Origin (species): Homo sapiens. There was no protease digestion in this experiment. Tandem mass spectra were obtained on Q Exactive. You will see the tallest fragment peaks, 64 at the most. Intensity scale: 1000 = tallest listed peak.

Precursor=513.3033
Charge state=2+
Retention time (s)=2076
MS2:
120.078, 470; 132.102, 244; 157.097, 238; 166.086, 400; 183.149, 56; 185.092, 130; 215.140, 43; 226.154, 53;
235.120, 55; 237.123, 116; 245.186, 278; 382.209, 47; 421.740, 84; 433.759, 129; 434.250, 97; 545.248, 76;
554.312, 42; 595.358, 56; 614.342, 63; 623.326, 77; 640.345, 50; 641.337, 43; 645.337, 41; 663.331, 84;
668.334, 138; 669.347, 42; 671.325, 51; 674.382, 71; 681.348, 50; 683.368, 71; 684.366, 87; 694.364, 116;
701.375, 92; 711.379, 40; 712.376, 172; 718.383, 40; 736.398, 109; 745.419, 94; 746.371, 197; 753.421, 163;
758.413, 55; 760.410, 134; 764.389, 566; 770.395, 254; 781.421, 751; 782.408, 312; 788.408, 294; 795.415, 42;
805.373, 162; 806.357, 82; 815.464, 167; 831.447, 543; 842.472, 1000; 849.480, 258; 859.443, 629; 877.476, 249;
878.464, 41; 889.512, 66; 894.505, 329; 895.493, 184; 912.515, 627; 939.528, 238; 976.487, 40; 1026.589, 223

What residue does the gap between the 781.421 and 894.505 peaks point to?
Delta = 113.084; match: leucine or isoleucine (L/I) (residue mass 113.084).

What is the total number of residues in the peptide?
A total of 9 residues.

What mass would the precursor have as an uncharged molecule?
1024.592 Da, obtained as 2 × (m/z − 1.00728).

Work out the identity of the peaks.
{"y1": 132.102, "y2": 245.186, "y7": 815.464, "y8": 912.515, "b5": 595.358, "b7": 781.421, "b8": 894.505, "y8-NH3": 895.493, "b7-NH3": 764.389, "b7-H2O 2+": 382.209, "b8-NH3": 877.476, "a2": 183.149, "a7": 753.421, "int(PKQQGE)": 668.334}

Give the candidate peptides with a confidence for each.
LPKQQGELL, probability 99%
Another precursor seems to contribute: SPPAGRSLEL (2+, m/z 513.78): b2 185.092, y6 674.382, y7 745.419, y8 842.472, y9 939.528